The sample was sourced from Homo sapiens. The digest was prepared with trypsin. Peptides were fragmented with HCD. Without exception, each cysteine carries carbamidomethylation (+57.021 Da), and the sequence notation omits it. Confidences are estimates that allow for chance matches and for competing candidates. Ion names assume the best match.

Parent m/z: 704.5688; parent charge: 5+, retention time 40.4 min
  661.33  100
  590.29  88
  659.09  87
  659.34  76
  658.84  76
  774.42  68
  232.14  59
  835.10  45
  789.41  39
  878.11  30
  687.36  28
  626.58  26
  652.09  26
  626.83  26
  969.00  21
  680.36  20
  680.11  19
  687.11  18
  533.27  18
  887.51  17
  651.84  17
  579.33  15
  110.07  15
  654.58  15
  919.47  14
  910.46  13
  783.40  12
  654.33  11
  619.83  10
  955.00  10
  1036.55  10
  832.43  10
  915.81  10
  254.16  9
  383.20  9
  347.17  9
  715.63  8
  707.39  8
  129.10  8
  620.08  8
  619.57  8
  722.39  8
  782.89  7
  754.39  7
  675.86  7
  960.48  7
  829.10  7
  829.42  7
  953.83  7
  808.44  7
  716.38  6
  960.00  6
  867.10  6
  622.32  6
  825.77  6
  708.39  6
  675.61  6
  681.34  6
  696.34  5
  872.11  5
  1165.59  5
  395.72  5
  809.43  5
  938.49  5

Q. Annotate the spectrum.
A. y2 +GR 232.14, y3 +D 347.17, y5 +SV 533.27, y6 +G 590.29, y7 +A 661.33, y8 +L 774.42, y9 +I 887.51, b2 +RP 254.16, b3 +E 383.20, b5 +PV 579.33, b6 +Q 707.39, b7 +T 808.44, b9 +LD 1036.55, b10 +E 1165.59, b13++ +ARD 754.39, b14++ +G 782.89, b15++ +V 832.43, b17++ +SS 919.47, b18++ +V 969.00, b22+++ 789.41, b23+++ +H 835.10, b24+++ +E 878.11, b25+++ +I 915.81, y15-NH3++ 783.40, b7-H2O++ 395.72, b17-H2O++ 910.46, b18-H2O++ 960.00, b18-NH3++ 960.48, immonium H 110.07

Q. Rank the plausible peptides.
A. RPEPVQTLDEARDGVSSVKVSDHEILAGSVDGR [very strong, 99%]

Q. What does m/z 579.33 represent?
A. At m/z 579.33: b5, corresponding to the first 5 residues (RPEPV), charge 1+.

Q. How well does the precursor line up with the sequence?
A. The error is +8.9 ppm relative to the theoretical m/z of 704.5625.

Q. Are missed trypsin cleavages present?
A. After R12 and K19; 2 in total.

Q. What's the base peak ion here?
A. Ion: y7. m/z: 661.33. Corresponds to the last 7 residues (AGSVDGR), charge 1+.